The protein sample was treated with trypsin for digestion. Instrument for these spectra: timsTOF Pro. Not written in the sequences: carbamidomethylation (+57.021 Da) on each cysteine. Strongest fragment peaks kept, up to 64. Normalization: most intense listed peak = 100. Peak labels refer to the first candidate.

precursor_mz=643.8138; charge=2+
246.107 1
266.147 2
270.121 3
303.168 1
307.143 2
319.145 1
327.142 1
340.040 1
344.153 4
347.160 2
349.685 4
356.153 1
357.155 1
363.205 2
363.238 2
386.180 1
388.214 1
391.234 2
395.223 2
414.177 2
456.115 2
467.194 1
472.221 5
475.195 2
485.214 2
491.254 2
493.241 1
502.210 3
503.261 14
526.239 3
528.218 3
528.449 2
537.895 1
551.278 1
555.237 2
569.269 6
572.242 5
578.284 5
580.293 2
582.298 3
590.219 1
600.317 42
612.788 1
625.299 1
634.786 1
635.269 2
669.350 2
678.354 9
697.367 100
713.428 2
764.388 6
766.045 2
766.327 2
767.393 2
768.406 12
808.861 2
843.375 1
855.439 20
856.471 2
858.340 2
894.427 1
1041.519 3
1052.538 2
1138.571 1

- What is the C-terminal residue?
  Residue: lysine (K).

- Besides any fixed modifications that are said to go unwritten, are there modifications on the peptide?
  No, none.

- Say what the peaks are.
  * 307.143 = y2
* 503.261 = y4
* 600.317 = y5
* 697.367 = y6
* 768.406 = y7
* 855.439 = y8
* 1041.519 = y9
* 246.107 = b3
* 414.177 = b4-H2O
* 572.242 = b6-H2O
* 266.147 = internal APP
* 363.205 = internal APPP
* 391.234 = internal PPPV

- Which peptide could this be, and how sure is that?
  SGTWSAPPPVCK, 99%